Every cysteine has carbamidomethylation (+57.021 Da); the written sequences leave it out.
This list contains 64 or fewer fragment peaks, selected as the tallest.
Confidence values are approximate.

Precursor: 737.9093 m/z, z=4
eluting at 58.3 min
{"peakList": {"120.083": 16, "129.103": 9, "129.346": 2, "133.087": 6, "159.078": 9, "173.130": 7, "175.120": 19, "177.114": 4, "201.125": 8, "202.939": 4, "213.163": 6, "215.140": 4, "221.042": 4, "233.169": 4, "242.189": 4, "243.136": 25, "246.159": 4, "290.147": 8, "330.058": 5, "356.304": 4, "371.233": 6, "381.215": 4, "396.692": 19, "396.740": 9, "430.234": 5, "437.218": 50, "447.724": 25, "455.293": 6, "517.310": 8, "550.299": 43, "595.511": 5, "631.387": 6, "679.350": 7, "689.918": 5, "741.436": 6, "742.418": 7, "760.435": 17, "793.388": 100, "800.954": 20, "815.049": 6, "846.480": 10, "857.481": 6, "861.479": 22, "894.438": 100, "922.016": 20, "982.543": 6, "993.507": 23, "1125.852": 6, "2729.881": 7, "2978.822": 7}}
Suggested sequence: LKEIFETPTEISLVLELVTGGELFDR - secure, 99%
Modified residues: none; Molecular formula: C135H218N30O43; Calculated mass: 2947.5794 Da; Error: +9.7 ppm; Share of listed intensity explained: 80%; Protein: Calcium/calmodulin-dependent protein kinase type IV (CAMK4, Q16566); Position in protein: 104-129
Fragment assignments:
* 894.438 = y8
* 793.388 = y7
* 437.218 = y3
* 550.299 = y4
* 447.724 = y8++
* 243.136 = EI internal
* 993.507 = y9
* 861.479 = b7
* 922.016 = b16++
* 800.954 = b14++
* 175.120 = y1
* 760.435 = b6
* 120.083 = imm F
* 159.078 = TG internal
* 201.125 = IS internal
* 290.147 = y2
* 173.130 = IS-CO internal
* 742.418 = b6-H2O
* 679.350 = y5
* 857.481 = b15++
* 213.163 = LV internal
* 371.233 = b3
* 455.293 = LVLE internal
* 631.387 = b5
* 242.189 = b2
* 215.140 = EI-CO internal
* 177.114 = b3-H2O++

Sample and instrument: Origin (species): Homo sapiens. For digestion, trypsin was used. Tandem mass spectra were obtained by HCD.